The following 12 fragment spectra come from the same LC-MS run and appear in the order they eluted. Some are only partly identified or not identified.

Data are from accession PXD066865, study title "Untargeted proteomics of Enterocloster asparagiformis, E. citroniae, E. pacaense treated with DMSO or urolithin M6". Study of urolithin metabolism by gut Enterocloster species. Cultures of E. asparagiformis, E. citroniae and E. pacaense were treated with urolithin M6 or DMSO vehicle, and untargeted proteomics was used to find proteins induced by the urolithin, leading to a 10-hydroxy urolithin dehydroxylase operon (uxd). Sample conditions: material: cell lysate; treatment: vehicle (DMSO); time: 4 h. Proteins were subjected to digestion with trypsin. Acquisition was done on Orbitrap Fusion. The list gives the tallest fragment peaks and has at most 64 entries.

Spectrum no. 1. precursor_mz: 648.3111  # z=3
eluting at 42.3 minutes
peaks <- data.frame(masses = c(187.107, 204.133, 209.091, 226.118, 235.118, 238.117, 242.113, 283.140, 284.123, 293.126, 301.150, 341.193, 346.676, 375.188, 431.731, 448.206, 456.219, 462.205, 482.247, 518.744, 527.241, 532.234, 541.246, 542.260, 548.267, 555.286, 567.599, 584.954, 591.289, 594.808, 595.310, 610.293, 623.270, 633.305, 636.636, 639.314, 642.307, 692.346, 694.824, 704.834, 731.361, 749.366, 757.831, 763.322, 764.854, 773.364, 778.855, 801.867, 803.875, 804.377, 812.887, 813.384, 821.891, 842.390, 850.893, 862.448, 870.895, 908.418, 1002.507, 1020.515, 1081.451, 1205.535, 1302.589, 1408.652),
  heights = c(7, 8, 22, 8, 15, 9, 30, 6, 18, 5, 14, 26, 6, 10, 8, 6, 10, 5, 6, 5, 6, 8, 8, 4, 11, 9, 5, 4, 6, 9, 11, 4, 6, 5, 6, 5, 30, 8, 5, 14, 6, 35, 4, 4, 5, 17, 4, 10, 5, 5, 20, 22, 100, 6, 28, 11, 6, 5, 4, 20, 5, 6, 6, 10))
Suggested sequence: NK[+58.0055]PHC[+58.0055]NIGTIGHVDHGK
Est. probability: 0.40
Matched peaks: y2-17 at 187.107 | y2 at 204.133 | internal-PH at 235.118 | b2-18 at 283.140 | b2-17 at 284.123 | b2 at 301.150 | y3 at 341.193 | y6^2+ at 346.676 | y7^2+ at 375.188 | y8^2+ at 431.731 | y4 at 456.219 | b7^2+ at 462.205 | y9^2+ at 482.247 | b9-18^2+ at 532.234 | b9^2+ at 541.246 | y5 at 555.286 | y16^3+ at 610.293 | parent-18^3+ at 642.307 | y6 at 692.346 | b12^2+ at 694.824 | y13^2+ at 704.834 | y7-18 at 731.361 | y7 at 749.366 | y14-17^2+ at 764.854 | y14^2+ at 773.364 | b14^2+ at 801.867 | y15-18^2+ at 812.887 | y15-17^2+ at 813.384 | y15^2+ at 821.891 | y8 at 862.448 | y10-18 at 1002.507 | y10 at 1020.515 | y13 at 1408.652

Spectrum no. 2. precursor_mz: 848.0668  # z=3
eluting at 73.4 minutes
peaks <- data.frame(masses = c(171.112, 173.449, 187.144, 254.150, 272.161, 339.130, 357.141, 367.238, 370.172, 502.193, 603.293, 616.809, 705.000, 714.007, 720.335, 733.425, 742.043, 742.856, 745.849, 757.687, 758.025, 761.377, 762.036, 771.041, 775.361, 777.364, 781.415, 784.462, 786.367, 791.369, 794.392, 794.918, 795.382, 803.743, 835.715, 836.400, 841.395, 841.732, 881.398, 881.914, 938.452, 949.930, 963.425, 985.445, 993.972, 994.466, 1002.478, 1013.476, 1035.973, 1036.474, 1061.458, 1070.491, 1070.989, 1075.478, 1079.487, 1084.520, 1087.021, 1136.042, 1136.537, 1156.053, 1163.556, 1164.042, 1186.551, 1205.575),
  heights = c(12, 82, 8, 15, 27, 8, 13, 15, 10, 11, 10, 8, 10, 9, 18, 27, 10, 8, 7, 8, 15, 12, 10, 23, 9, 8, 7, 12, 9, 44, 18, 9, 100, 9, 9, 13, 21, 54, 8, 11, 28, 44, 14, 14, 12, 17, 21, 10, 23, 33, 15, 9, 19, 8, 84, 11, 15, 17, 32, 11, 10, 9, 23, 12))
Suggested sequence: GITISTAHVEYETENRHYAHVD
Est. probability: 0.90
Elemental formula: C110H164N32O38
Matched peaks: b2 at 171.112 | b3-18 at 254.150 | b3 at 272.161 | b4-18 at 367.238 | y3 at 370.172 | y19^3+ at 757.687 | y19^3+ 13C at 758.025 | b8 at 781.415 | y20^3+ at 791.369 | y14^2+ at 881.398 | y15^2+ at 949.930 | y16^2+ at 985.445 | y17^2+ at 1035.973 | y17^2+ 13C at 1036.474 | y18^2+ at 1079.487 | b19^2+ at 1087.021 | y20^2+ at 1186.551

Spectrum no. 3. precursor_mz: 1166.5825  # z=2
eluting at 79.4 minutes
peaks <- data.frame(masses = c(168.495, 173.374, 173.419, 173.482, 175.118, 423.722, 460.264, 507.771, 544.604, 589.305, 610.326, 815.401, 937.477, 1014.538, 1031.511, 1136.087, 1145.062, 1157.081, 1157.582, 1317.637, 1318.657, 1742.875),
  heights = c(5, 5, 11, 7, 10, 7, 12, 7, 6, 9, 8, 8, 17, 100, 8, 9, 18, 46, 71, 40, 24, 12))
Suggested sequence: LGTGEAVAFENIDKAPEERER as its M+1 isotope
Est. probability: 0.90
Elemental formula: C99H159N29O36
Matched peaks: y1 at 175.118 | y3 at 460.264 | y4 at 589.305 | b7-18 at 610.326 | y6 at 815.401 | y16^2+ at 937.477 | y8 at 1014.538 | parent-18^2+ at 1157.081 | parent-17^2+ at 1157.582 | b13 at 1317.637 | b17 at 1742.875

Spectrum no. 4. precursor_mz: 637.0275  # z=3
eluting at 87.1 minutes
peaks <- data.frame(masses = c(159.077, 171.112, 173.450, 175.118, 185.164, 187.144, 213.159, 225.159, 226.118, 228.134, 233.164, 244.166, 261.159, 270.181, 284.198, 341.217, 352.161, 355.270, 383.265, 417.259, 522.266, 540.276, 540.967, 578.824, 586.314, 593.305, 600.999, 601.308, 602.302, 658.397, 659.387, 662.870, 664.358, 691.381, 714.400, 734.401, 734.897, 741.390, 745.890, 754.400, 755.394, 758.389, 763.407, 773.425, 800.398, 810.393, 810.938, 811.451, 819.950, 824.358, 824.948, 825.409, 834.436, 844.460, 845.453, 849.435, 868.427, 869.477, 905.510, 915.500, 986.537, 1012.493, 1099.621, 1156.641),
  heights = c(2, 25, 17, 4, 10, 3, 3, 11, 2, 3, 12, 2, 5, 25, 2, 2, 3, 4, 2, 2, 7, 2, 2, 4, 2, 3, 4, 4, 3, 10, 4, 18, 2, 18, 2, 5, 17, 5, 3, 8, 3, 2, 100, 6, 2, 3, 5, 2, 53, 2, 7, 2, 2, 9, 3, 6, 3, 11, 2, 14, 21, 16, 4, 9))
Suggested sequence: VAVIGSGPAGLAAADQLNKR as its M+1 isotope
Est. probability: 0.99
Elemental formula: C82H142N26O26
Matched peaks: b2 at 171.112 | y1 at 175.118 | internal-VI-28 at 185.164 | internal-VI at 213.159 | internal-GPA at 226.118 | internal-LN at 228.134 | b3 at 270.181 | internal-AVI at 284.198 | internal-AVIG at 341.217 | a4 at 355.270 | b4 at 383.265 | y3 at 417.259 | y11^2+ at 578.824 | y5 at 658.397 | y13^2+ at 662.870 | y14^2+ at 691.381 | y15^2+ at 734.897 | y16-18^2+ at 754.400 | y16^2+ at 763.407 | y6 at 773.425 | y17-18^2+ at 810.938 | y17^2+ at 819.950 | y7 at 844.460 | y18^2+ at 869.477 | y8 at 915.500 | y9 at 986.537 | y10 at 1099.621 | y11 at 1156.641

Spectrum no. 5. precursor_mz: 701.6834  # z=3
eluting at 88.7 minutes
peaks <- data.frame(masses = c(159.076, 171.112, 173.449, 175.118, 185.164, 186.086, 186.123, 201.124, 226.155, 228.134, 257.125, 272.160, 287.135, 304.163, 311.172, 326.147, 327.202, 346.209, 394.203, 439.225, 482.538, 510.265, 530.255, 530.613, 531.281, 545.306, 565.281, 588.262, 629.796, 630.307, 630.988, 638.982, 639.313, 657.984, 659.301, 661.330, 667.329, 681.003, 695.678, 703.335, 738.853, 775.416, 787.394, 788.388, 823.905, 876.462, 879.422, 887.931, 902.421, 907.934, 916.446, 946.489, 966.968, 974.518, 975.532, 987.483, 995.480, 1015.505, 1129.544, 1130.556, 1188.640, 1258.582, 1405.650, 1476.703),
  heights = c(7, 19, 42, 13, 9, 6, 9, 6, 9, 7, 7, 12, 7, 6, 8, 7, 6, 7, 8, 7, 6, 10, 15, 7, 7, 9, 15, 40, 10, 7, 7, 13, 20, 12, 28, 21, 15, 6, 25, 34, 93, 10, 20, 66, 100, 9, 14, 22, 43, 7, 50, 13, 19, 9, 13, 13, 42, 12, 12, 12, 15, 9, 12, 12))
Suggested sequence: not identified

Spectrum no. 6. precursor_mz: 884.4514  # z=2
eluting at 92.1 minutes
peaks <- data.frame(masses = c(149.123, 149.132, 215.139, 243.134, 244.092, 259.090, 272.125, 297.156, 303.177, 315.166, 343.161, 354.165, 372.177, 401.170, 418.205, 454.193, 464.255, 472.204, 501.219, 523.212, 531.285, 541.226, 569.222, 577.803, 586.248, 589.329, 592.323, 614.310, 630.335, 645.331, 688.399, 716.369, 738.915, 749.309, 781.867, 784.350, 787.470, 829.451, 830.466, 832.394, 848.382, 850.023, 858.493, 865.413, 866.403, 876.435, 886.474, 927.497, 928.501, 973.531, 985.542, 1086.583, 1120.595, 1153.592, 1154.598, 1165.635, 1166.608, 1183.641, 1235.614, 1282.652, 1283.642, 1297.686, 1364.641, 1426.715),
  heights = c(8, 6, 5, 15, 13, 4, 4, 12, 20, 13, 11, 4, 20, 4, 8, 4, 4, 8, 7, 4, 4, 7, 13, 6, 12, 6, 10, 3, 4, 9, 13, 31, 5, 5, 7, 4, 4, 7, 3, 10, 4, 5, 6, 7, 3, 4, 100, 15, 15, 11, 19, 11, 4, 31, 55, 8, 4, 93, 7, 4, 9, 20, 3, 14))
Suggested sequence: IEEIEPEPSLGNGGLGR as its M+1 isotope
Est. probability: 0.80
Matched peaks: a2 at 215.139 | b2 at 243.134 | b3-18 at 354.165 | b3 at 372.177 | y10^2+ at 464.255 | b5 at 614.310 | y7 at 630.335 | y10 at 927.497 | y10 13C at 928.501 | y12 at 1153.592 | y12 13C at 1154.598 | y13 at 1282.652

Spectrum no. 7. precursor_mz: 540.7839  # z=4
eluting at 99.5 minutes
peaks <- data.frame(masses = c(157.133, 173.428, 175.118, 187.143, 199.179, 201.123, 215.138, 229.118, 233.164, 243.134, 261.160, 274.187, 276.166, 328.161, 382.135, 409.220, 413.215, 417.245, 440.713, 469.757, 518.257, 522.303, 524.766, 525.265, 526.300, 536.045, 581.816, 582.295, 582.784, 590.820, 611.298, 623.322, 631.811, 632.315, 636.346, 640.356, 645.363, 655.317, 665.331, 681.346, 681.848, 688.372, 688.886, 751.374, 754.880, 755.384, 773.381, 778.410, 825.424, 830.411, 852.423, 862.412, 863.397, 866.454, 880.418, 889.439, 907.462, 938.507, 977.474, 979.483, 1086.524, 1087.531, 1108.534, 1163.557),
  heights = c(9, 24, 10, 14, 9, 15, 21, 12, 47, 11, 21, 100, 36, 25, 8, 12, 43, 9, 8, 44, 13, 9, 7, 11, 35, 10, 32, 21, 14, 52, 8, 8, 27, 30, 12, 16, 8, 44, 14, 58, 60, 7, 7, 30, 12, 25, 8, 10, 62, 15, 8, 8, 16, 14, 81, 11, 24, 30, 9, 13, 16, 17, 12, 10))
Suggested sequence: GTLHLNDEVEIIGIHEDVR as its M+1 isotope
Est. probability: 0.99
Elemental formula: C93H151N27O32
Matched peaks: y1 at 175.118 | internal-TL-28 at 187.143 | internal-EV-28 at 201.123 | internal-TL at 215.138 | internal-EV at 229.118 | internal-EI at 243.134 | y2 at 274.187 | y5^2+ at 328.161 | internal-HED at 382.135 | b4 at 409.220 | y7^2+ at 413.215 | b8^2+ at 440.713 | y8^2+ at 469.757 | y4 at 518.257 | b5 at 522.303 | y9^2+ at 526.300 | y10-18^2+ at 581.816 | y10^2+ at 590.820 | b6 at 636.346 | y11^2+ at 640.356 | y5 at 655.317 | b7 at 751.374 | y7 at 825.424 | a8 at 852.423 | b8-18 at 862.412 | b8-17 at 863.397 | b8 at 880.418 | y8 at 938.507 | b9 at 979.483 | b10 at 1108.534

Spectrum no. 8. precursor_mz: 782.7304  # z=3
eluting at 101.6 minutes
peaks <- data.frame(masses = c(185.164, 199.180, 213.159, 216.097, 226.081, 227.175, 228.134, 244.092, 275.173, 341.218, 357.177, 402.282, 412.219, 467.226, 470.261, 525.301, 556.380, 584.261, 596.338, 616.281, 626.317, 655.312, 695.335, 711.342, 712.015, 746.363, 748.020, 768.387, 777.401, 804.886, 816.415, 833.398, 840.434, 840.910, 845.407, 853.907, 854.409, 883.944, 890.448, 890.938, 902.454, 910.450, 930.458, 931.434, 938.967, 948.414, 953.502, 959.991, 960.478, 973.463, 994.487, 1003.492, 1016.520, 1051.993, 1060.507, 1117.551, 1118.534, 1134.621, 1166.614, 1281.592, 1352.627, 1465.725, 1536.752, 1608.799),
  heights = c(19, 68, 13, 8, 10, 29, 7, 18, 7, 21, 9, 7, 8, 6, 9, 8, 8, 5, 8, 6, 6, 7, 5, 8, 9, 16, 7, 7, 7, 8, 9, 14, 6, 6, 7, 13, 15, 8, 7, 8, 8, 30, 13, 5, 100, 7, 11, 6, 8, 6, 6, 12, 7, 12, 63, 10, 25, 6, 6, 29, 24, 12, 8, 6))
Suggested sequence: IINEPTAAALAYGLDNEK[+58.0055]EQK
Est. probability: 0.70
Matched peaks: a2 at 199.180 | internal-NE-28 at 216.097 | internal-NE-18 at 226.081 | b2 at 227.175 | internal-IN at 228.134 | internal-NE at 244.092 | y2 at 275.173 | b3 at 341.218 | internal-INE at 357.177 | internal-PTAAA at 412.219 | b4 at 470.261 | internal-PTAAAL at 525.301 | y6 at 833.398 | y16^2+ at 890.448 | y17-17^2+ at 930.458 | y17^2+ at 938.967 | y7 at 948.414 | y18-18^2+ at 994.487 | y18^2+ at 1003.492 | y19-17^2+ at 1051.993 | y19^2+ at 1060.507 | y9 at 1118.534 | y10 at 1281.592 | y11 at 1352.627 | y12 at 1465.725 | y13 at 1536.752

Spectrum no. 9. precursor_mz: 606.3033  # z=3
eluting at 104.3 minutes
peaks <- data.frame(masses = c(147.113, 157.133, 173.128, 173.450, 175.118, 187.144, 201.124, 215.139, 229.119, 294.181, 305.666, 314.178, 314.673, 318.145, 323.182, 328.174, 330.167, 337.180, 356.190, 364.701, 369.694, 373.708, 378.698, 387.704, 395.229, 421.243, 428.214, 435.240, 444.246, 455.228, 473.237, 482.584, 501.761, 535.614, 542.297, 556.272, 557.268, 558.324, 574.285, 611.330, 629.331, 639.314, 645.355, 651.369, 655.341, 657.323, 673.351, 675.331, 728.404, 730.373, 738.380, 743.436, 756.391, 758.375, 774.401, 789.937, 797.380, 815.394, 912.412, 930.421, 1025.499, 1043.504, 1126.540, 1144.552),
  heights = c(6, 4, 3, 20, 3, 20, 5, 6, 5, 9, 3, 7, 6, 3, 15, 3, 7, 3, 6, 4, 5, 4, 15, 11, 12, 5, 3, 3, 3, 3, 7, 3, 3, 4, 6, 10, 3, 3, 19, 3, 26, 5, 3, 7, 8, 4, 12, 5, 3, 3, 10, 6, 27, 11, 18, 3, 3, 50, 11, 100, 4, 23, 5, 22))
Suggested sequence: TGK[+58.0055]QTVTIDGESFTFK
Est. probability: 0.70
Matched peaks: y1 at 147.113 | internal-TV-28 at 173.128 | internal-TI-28 at 187.144 | internal-TV at 201.124 | internal-TI at 215.139 | internal-ID at 229.119 | y2 at 294.181 | b6-18^2+ at 328.174 | internal-TID at 330.167 | b6^2+ at 337.180 | b7-18^2+ at 378.698 | b7^2+ at 387.704 | y3 at 395.229 | b8-18^2+ at 435.240 | b8^2+ at 444.246 | b4-18 at 455.228 | b4 at 473.237 | b9^2+ at 501.761 | y4 at 542.297 | b5-18 at 556.272 | b5 at 574.285 | y5 at 629.331 | a6 at 645.355 | b6-18 at 655.341 | b6 at 673.351 | b7-18 at 756.391 | y6 at 758.375 | b7 at 774.401 | y7-18 at 797.380 | y7 at 815.394 | y8-18 at 912.412 | y8 at 930.421 | y9-18 at 1025.499 | y9 at 1043.504 | y10-18 at 1126.540 | y10 at 1144.552

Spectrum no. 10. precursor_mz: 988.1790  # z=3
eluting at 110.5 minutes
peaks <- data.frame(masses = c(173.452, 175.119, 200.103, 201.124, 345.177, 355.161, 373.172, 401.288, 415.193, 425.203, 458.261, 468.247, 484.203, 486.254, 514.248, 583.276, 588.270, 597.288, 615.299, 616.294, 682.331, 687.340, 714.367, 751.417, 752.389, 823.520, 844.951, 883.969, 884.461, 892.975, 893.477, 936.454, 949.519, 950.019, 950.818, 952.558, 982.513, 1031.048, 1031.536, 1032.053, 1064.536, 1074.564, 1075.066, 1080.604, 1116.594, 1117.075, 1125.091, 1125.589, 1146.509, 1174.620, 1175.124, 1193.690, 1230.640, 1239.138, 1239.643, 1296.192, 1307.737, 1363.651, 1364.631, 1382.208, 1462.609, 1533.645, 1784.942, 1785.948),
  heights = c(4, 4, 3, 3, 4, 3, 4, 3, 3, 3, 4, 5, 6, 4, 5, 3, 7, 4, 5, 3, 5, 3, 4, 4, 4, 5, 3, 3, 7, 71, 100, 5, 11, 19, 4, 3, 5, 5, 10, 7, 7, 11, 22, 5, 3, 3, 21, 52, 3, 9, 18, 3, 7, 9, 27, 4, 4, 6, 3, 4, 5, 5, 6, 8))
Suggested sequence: LSN[+0.9840]GIEVTSYIPGEGHNLQEHSVVLIR
Est. probability: 0.95
Elemental formula: C130H208N36O43
Matched peaks: y1 at 175.119 | b2 at 201.124 | a4 at 345.177 | b4-18 at 355.161 | b4 at 373.172 | y3 at 401.288 | a5 at 458.261 | b5-18 at 468.247 | b5 at 486.254 | b6-18 at 597.288 | b6 at 615.299 | b7 at 714.367 | y13^2+ at 751.417 | y7 at 823.520 | y16-18^2+ at 883.969 | y16-17^2+ at 884.461 | y16^2+ at 892.975 | y16^2+ 13C at 893.477 | y17^2+ at 949.519 | y17^2+ 13C at 950.019 | y8 at 952.558 | parent-17^3+ at 982.513 | y18^2+ at 1031.048 | y19^2+ at 1074.564 | y19^2+ 13C at 1075.066 | y9 at 1080.604 | y20^2+ at 1125.091 | y20^2+ 13C at 1125.589 | y21^2+ at 1174.620 | y21^2+ 13C at 1175.124 | y10 at 1193.690 | y22-17^2+ at 1230.640 | y22^2+ at 1239.138 | y11 at 1307.737 | y16 at 1784.942 | y16 13C at 1785.948

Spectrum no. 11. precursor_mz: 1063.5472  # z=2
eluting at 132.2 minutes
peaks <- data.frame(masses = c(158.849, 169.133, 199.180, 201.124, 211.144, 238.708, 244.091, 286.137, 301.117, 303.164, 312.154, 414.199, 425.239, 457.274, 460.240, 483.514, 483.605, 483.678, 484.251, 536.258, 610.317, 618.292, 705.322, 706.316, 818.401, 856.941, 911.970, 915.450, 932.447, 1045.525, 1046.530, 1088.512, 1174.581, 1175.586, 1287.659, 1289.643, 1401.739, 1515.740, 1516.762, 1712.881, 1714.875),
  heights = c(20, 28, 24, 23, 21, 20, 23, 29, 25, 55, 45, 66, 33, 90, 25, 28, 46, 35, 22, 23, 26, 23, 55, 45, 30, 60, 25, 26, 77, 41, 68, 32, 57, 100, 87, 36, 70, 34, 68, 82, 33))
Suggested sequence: LGDQPVDLLEINISC[+58.0055]PNVK as its M+1 isotope
Est. probability: 0.90
Organism: [Clostridium] asparagiforme
Matched peaks: b3 at 286.137 | internal-PVD at 312.154 | b4 at 414.199 | internal-PVDL at 425.239 | y4 at 457.274 | b6 at 610.317 | y5 at 618.292 | y6 at 705.322 | y7 at 818.401 | y16-17^2+ at 911.970 | y8 at 932.447 | y9 at 1045.525 | y9 13C at 1046.530 | y10 at 1174.581 | y10 13C at 1175.586 | y11 at 1287.659

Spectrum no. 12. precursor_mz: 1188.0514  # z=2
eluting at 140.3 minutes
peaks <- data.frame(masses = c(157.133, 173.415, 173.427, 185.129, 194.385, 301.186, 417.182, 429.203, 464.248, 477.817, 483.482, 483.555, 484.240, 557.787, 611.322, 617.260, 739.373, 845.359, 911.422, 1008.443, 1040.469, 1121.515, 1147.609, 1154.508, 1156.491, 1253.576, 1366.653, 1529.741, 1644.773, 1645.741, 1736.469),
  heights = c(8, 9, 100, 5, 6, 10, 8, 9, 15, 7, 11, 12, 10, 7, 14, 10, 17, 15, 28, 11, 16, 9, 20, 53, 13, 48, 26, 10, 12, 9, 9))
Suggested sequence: ALEDMGLDYIVNEGDGAFYGPK as its M+1 isotope
Est. probability: 0.99
Elemental formula: C106H156N24O36S
Organism: [Clostridium] asparagiforme
Matched peaks: a2 at 157.133 | b2 at 185.129 | y3 at 301.186 | internal-DMGL at 417.182 | b4 at 429.203 | y4 at 464.248 | y5 at 611.322 | b6 at 617.260 | y7 at 739.373 | b8 at 845.359 | y9 at 911.422 | b9 at 1008.443 | y10 at 1040.469 | b10 at 1121.515 | y11 at 1154.508 | y12 at 1253.576 | y13 at 1366.653 | y14 at 1529.741 | y15 at 1644.773